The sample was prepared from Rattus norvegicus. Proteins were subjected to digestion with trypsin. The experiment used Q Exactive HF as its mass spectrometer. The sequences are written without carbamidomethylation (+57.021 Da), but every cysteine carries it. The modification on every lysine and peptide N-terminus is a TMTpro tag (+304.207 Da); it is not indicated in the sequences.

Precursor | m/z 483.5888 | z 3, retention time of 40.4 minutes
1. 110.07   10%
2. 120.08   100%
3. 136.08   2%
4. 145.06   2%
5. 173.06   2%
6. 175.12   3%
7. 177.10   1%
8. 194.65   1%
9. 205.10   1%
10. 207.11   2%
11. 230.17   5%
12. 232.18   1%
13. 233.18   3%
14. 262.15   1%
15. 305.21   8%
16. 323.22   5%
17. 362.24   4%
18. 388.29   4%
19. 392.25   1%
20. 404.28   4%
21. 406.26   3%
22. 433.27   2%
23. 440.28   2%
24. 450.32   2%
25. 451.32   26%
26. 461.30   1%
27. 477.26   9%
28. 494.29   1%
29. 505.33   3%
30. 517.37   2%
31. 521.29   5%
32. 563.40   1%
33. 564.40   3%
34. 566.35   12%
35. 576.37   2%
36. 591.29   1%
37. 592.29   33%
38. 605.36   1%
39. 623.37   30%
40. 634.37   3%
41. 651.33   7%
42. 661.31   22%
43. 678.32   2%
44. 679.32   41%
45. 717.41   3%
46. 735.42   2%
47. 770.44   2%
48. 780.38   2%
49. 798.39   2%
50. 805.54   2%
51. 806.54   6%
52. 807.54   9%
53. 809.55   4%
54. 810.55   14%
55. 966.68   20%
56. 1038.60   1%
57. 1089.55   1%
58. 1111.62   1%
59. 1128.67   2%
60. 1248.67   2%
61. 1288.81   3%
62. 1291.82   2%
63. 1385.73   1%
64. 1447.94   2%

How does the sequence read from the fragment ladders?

The precursor ion at m/z 483.5888 carries charge 3+, so its neutral mass is 1447.745 Da.

The y ions, taken from the C-terminus, build up from water plus a proton (19.018):
y1 451.32: +432.30 = K(+304.21)
y2 566.35: +115.03 = D
y3 623.37: +57.02 = G
y4 770.44: +147.07 = F
Interval from the last y ion to the full peptide (MH+): 678.31 = an unread stretch

Take a proton (1.007) as the start and read the b series from the N-terminus:
b1 362.24: +361.23 = G with the terminal +304.21
b2 477.26: +115.02 = D
b3 592.29: +115.03 = D
b4 679.32: +87.03 = S

Record: peptide GDDSFGDK, matched; mass 1447.744 Da, calculated.

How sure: very high, 99%
Peak annotations: immonium F (120.08), b4 (679.32), b3 (592.29), y3 (623.37), y1 (451.32), b4-H2O (661.31), y2 (566.35), b2 (477.26), cleaved tag (305.21), a4 (651.33), b1 (362.24), y4 (770.44), int(GD) (173.06), int(GD-CO) (145.06), int(FG) (205.10), y3-H2O (605.36), int(FG-CO) (177.10)